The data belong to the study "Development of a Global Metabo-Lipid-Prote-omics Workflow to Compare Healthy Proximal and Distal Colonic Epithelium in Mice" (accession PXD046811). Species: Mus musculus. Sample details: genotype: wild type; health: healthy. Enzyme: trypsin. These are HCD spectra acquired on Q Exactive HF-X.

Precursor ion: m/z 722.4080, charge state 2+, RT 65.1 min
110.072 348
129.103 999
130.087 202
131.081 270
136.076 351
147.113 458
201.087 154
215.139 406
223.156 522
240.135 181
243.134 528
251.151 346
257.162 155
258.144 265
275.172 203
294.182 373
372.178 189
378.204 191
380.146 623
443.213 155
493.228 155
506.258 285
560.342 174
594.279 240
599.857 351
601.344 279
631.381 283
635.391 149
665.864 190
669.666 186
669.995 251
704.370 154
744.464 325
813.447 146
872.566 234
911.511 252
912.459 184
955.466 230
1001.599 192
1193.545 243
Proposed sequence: ELKEIAEDKIQK
Reliability: 0.75
Could also be: LEKEIAEDKIQK [0.10]
Matched peaks for the leading candidate:
147.113  y1+
275.172  y2+
631.381  y5+
601.344  y10++
243.134  b2+
129.103  y1-H2O+
130.087  y1-NH3+
257.162  y2-H2O+
258.144  y2-NH3+
215.139  a2+
443.213  internal EIAE